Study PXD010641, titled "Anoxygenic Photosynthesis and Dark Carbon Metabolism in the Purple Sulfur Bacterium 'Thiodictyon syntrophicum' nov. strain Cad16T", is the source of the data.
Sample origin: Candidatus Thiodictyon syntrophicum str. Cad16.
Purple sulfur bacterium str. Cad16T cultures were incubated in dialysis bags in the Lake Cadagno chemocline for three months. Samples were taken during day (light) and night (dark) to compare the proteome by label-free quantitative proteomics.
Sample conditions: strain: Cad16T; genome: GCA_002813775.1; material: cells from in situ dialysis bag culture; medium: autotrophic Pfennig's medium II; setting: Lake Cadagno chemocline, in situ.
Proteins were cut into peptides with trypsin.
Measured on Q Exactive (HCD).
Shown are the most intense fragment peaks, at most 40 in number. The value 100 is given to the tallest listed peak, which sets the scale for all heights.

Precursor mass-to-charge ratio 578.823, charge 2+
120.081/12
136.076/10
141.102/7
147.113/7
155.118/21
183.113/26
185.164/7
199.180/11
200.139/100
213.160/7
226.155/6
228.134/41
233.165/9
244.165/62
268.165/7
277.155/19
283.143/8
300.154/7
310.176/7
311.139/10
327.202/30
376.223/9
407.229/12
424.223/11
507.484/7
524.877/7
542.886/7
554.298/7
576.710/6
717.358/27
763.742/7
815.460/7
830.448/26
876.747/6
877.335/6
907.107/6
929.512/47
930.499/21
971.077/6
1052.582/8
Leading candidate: NLVIYFYPK
ID confidence: 99%
Could also be: none
Calculated mass: 1155.6328 Da
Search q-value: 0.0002
Protein's organism: Candidatus Thiodictyon
Precursor neutral mass: 1155.631 Da
Residues the ladder does not order: N1-L2
Peak identities:
y1 +K: 147.11
y2 +P: 244.17
y3 +Y: 407.23
y4 +F: 554.30
y5 +Y: 717.36
y6 +I: 830.45
y7 +V: 929.51
b2 +NL: 228.13
b3 +V: 327.20
y2-H2O: 226.16
b3-NH3: 310.18
a2: 200.14
int. LV-CO: 185.16
int. LV: 213.16
int. IY: 277.16
int. YF-CO: 283.14
int. YF: 311.14
int. VIY: 376.22
int. IYF: 424.22
immonium F: 120.08
immonium Y: 136.08